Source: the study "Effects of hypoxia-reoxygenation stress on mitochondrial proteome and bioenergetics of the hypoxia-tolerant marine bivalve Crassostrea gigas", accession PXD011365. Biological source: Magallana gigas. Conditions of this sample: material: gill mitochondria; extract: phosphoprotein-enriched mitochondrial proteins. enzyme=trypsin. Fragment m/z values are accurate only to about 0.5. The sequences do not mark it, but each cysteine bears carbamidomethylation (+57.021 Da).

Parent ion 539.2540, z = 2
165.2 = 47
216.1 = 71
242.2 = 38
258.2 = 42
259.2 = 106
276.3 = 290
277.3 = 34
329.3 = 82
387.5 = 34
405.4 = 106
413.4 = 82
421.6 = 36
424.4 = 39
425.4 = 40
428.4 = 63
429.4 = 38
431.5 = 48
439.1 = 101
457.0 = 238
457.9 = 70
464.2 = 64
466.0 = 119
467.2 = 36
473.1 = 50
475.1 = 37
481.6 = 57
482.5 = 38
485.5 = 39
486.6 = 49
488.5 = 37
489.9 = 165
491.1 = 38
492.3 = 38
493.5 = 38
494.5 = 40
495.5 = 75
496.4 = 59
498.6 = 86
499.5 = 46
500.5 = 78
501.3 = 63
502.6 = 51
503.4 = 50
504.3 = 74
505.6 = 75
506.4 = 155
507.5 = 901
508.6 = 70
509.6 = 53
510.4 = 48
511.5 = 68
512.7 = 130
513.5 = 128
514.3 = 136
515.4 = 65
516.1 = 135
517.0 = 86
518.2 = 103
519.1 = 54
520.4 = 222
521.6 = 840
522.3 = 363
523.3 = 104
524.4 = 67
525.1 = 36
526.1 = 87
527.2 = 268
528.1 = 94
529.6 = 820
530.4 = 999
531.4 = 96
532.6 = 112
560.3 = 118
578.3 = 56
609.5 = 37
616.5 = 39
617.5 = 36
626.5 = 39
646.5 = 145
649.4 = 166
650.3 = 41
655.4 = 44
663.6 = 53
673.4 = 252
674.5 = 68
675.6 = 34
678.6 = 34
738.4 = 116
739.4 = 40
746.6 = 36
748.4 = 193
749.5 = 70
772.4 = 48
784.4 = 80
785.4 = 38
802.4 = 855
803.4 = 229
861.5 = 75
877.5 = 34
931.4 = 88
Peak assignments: 413.4 y3 | 560.3 y4 | 673.4 y5 | 802.4 y6 | 466.0 y7 2+ | 405.4 b3 | 518.2 b4 | 931.4 b7 | 655.4 y5-H2O | 259.2 b2-NH3 or y2-NH3 | 276.3 y2 or b2 | 530.4 precursor-H2O 2+ | 674.5 y5 isotope | 803.4 y6 isotope
Sequence: FQELM(ox)HEK (98%)
Chemical formula: C47H72N12O15S
Mass error: -2.4 ppm
Observed mass: 1076.493 Da
Order not shown by the fragments: H6-E7